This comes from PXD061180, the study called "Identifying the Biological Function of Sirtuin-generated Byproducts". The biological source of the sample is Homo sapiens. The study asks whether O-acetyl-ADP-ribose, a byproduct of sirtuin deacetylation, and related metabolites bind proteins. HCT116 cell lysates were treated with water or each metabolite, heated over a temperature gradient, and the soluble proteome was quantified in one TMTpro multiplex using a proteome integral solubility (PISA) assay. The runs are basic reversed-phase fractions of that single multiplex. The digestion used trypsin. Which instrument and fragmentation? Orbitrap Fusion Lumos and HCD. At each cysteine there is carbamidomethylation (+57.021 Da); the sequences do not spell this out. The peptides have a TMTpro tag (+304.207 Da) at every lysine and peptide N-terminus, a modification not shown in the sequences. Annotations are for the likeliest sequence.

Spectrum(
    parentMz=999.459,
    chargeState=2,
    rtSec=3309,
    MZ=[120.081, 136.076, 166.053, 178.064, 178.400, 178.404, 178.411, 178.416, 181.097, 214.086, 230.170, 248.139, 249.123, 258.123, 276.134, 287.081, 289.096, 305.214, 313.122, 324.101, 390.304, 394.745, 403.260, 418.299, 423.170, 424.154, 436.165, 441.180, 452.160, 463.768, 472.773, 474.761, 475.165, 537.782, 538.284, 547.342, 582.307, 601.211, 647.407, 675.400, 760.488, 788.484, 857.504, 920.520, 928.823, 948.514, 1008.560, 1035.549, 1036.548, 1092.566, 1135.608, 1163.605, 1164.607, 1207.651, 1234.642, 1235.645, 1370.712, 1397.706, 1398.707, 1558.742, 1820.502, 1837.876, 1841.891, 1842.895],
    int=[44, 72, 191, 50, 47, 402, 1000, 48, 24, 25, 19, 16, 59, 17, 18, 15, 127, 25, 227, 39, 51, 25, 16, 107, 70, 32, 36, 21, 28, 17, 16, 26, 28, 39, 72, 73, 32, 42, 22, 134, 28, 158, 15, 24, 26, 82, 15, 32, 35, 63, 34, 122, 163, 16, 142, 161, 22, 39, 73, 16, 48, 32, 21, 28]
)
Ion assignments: 166.053 (y1), 313.122 (y2), 441.180 (y3), 601.211 (y4), 418.299 (b1), 547.342 (b2), 675.400 (b3), 788.484 (b4), 948.514 (b5), 1035.549 (b6), 1092.566 (b7), 1163.605 (b8), 1234.642 (b9), 1397.706 (b10), 249.123 (y2-CH4SO), 423.170 (y3-H2O), 424.154 (y3-NH3), 390.304 (a1), 647.407 (a3), 760.488 (a4), 920.520 (a5), 1135.608 (a8), 436.165 (int. CQF), 452.160 (int. YCQ), 120.081 (immonium F), 136.076 (immonium Y), 305.214 (tag ion), 1036.548 (b6 isotope), 1164.607 (b8 isotope), 1235.645 (b9 isotope)
Suggested sequence: IEQLCSGAAYCQFM[+15.9949] (confidence 99%)
Bond coverage: 13 of 13 | Measured neutral mass: 1996.903 Da | Peptide ends: one end was not made by the enzyme